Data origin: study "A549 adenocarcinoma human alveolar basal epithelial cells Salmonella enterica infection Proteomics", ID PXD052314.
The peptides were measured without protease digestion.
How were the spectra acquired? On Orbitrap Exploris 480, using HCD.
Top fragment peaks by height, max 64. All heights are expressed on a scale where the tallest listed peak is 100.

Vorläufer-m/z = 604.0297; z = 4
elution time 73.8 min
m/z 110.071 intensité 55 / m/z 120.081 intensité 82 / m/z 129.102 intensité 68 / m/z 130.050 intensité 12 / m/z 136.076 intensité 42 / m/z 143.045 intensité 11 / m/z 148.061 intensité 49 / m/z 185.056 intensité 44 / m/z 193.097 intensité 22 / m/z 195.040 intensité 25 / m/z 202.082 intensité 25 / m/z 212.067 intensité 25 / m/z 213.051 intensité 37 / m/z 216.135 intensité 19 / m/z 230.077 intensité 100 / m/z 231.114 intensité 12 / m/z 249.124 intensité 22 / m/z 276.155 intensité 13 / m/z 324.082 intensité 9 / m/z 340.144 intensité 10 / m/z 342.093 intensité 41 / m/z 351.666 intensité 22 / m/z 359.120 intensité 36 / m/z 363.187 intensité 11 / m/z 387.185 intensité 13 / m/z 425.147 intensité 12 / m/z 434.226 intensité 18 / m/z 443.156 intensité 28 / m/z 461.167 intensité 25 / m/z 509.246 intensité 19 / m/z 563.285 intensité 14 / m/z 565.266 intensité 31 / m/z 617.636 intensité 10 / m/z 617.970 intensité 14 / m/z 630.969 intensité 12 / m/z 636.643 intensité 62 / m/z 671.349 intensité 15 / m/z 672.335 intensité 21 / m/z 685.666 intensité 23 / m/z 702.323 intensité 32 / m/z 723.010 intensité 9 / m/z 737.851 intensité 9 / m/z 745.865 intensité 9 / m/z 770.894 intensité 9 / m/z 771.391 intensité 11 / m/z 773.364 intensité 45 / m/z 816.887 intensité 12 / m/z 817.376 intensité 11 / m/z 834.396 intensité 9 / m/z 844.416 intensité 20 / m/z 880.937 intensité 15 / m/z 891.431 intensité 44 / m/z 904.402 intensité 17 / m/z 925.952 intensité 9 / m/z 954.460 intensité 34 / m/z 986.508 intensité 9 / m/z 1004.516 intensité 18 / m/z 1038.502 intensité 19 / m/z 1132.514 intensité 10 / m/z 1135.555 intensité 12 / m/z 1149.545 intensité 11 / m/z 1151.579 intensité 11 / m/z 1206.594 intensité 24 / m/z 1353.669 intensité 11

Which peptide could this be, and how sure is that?
DNEFGYSNRVVDLMAHMASKE
P(correct): 99%

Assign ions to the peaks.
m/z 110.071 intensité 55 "imm H" / m/z 120.081 intensité 82 "imm F" / m/z 129.102 intensité 68 "?" / m/z 130.050 intensité 12 "y1-H2O" / m/z 136.076 intensité 42 "imm Y" / m/z 143.045 intensité 11 "?" / m/z 148.061 intensité 49 "y1" / m/z 185.056 intensité 44 "?" / m/z 193.097 intensité 22 "?" / m/z 195.040 intensité 25 "?" / m/z 202.082 intensité 25 "a2" / m/z 212.067 intensité 25 "b2-H2O" / m/z 213.051 intensité 37 "b2-NH3" / m/z 216.135 intensité 19 "internal-SK" / m/z 230.077 intensité 100 "b2" / m/z 231.114 intensité 12 "?" / m/z 249.124 intensité 22 "?" / m/z 276.155 intensité 13 "y2" / m/z 324.082 intensité 9 "?" / m/z 340.144 intensité 10 "internal-MAH" / m/z 342.093 intensité 41 "b3-NH3" / m/z 351.666 intensité 22 "y6^2+" / m/z 359.120 intensité 36 "b3" / m/z 363.187 intensité 11 "y3" / m/z 387.185 intensité 13 "y7^2+" / m/z 425.147 intensité 12 "?" / m/z 434.226 intensité 18 "y4" / m/z 443.156 intensité 28 "?" / m/z 461.167 intensité 25 "?" / m/z 509.246 intensité 19 "y9^2+" / m/z 563.285 intensité 14 "y15^3+" / m/z 565.266 intensité 31 "y5" / m/z 617.636 intensité 10 "y16^3+" / m/z 617.970 intensité 14 "y16^3+ 13C" / m/z 630.969 intensité 12 "?" / m/z 636.643 intensité 62 "y17^3+" / m/z 671.349 intensité 15 "?" / m/z 672.335 intensité 21 "?" / m/z 685.666 intensité 23 "y18^3+" / m/z 702.323 intensité 32 "y6" / m/z 723.010 intensité 9 "?" / m/z 737.851 intensité 9 "?" / m/z 745.865 intensité 9 "?" / m/z 770.894 intensité 9 "?" / m/z 771.391 intensité 11 "?" / m/z 773.364 intensité 45 "y7" / m/z 816.887 intensité 12 "?" / m/z 817.376 intensité 11 "?" / m/z 834.396 intensité 9 "?" / m/z 844.416 intensité 20 "y15^2+" / m/z 880.937 intensité 15 "?" / m/z 891.431 intensité 44 "?" / m/z 904.402 intensité 17 "y8" / m/z 925.952 intensité 9 "y16^2+" / m/z 954.460 intensité 34 "y17^2+" / m/z 986.508 intensité 9 "?" / m/z 1004.516 intensité 18 "?" / m/z 1038.502 intensité 19 "?" / m/z 1132.514 intensité 10 "y10" / m/z 1135.555 intensité 12 "?" / m/z 1149.545 intensité 11 "y20^2+" / m/z 1151.579 intensité 11 "?" / m/z 1206.594 intensité 24 "?" / m/z 1353.669 intensité 11 "?"

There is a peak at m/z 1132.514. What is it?
You are looking at y10 at m/z 1132.514, which corresponds to the last 10 residues (DLMAHMASKE), charge 1+.

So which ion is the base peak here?
m/z 230.077 is assigned as b2, that is, the first 2 residues (DN), charge 1+.

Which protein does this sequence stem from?
Glyceraldehyde-3-phosphate dehydrogenase (GAPDH, P04406, Homo sapiens), residues 315 to 335.

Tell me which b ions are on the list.
b2 and b3.